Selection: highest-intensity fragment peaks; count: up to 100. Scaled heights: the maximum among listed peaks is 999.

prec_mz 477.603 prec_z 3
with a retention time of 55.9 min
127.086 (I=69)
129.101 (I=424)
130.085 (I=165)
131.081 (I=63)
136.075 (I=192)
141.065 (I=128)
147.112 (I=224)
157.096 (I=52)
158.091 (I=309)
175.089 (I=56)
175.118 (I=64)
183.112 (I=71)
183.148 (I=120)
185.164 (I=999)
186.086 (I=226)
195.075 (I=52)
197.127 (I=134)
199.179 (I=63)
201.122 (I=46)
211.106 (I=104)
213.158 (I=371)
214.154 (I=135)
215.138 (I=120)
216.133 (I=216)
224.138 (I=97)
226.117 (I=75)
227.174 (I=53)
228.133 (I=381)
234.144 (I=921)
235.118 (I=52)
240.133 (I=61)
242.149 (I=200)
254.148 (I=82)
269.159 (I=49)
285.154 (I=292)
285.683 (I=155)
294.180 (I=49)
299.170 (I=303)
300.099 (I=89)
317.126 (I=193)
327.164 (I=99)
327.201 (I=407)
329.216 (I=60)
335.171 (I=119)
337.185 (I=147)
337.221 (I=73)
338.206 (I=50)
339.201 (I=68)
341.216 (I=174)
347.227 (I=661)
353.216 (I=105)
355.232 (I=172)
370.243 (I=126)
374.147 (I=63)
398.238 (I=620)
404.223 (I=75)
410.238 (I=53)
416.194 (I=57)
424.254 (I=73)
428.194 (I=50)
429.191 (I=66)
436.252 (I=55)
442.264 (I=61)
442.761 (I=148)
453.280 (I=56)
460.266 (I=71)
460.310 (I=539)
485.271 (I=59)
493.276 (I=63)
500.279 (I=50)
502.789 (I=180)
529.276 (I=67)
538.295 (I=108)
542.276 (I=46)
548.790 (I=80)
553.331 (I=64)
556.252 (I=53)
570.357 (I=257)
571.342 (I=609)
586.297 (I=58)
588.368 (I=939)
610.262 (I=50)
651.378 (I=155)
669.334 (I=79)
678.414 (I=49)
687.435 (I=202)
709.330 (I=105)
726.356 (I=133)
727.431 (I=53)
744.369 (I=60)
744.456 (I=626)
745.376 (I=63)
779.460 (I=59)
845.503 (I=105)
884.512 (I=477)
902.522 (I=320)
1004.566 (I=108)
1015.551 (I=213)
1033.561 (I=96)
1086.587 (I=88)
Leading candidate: VLNAMGTGVQLLSK [99%]
Modifications: none | Elemental formula: C62H111N17O19S | Share of listed intensity explained: 76% | Bond coverage: 12 of 13 | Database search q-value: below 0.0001 | Observed mass: 1429.787 Da | Order not fixed by the main ion series: V1-L2
Marked peaks:
129.101,y1-H2O
130.085,y1-NH3
147.112,y1
157.096,int. GV
158.091,int. NA-CO
183.112,int. LS-H2O
185.164,a2
186.086,int. NA
199.179,int. LL-CO
201.122,int. LS
213.158,b2
214.154,int. QL-CO
216.133,y2-H2O
227.174,int. LL
228.133,int. LN
234.144,y2
242.149,int. QL
285.154,int. GVQ
285.683,y5-H2O²⁺
299.170,int. LNA
317.126,int. NAM
327.201,b3
329.216,y3-H2O
341.216,int. VQL
347.227,y3
355.232,int. QLL
370.243,a4
374.147,int. NAMG
398.238,b4
442.264,int. QLLS
442.761,y9-H2O²⁺
460.310,y4
529.276,b5
570.357,y5-H2O
571.342,y5-NH3
586.297,b6
588.368,y5
669.334,b7-H2O
687.435,y6
726.356,b8-H2O
727.431,y7-NH3
744.369,b8
744.456,y7
845.503,y8
884.512,y9-H2O
902.522,y9
1015.551,y10-H2O
1033.561,y10
1086.587,y11-H2O

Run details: Digestion protease: trypsin. Tandem mass spectra were obtained on Orbitrap Fusion Lumos by means of HCD fragmentation.